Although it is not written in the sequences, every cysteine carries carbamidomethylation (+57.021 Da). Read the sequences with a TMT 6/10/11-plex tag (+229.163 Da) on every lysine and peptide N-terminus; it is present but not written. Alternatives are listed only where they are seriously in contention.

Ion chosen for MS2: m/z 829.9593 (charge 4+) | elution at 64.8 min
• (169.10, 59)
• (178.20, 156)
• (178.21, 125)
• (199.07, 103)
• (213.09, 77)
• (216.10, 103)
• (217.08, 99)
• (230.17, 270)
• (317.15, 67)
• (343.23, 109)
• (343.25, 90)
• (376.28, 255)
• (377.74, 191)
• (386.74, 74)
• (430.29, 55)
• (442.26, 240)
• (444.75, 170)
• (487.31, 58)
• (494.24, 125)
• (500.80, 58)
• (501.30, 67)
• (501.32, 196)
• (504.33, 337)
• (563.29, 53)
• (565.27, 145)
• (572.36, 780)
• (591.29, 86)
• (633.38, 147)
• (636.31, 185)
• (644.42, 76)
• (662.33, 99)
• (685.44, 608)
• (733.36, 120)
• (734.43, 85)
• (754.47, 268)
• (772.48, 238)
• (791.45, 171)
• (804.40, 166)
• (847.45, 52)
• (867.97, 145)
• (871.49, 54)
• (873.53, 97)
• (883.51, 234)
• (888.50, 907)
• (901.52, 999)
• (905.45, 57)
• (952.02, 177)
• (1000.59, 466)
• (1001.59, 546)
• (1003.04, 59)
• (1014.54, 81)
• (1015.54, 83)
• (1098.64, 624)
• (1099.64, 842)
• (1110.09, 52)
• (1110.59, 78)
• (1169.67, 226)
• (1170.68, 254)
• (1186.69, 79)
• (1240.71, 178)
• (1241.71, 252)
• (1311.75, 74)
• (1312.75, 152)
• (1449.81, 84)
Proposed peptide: LSAAISEVVSQTPAPSTHAAAPLPGTEQK (0.99)
Mods: only the fixed ones; Calculated monoisotopic mass: 3315.8080 Da; Backbone bonds with an ion: 20 of 28; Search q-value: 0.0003; Protein's organism: Mus musculus; Order taken from the database: V9-S10, Q11-H18
Ions assigned: y1 (376.28), y2 (504.33), y3 (633.38), y4 (734.43), y5 (791.45), y6 (888.50), y6(2+) (444.75), y7 (1001.59), y7(2+) (501.30), y8 (1098.64), y9 (1169.67), y10 (1240.71), y11 (1311.75), b1 (343.25), b2 (430.29), b3 (501.32), b4 (572.36), b5 (685.44), b6 (772.48), b7 (901.52), b8 (1000.59), b10 (1186.69), b21(2+) (1110.09), y2-17 (487.31), b6-18 (754.47), b7-18 (883.51), a7 (873.53), internal PA (169.10), internal SE-18 (199.07), internal SQ (216.10), internal SE (217.08), internal SQT (317.15), internal PSTHA (494.24), internal PSTHAA (565.27), internal PAPSTH (591.29), intact tag (230.17), y8 isotope (1099.64), b21(2+) isotope (1110.59), y9 isotope (1170.68), y10 isotope (1241.71)

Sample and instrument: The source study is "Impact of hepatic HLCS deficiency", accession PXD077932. The sample under study is from Mus musculus. Recorded for this sample: run type: fraction series; material: liver; genotype: Hlcs floxed; time: 24 h fasted; tmt mix: eGFP-injected control and iCre-injected Hlcs liver knockout; fraction: 9. Digest: trypsin. Acquired on Orbitrap Fusion Lumos with HCD.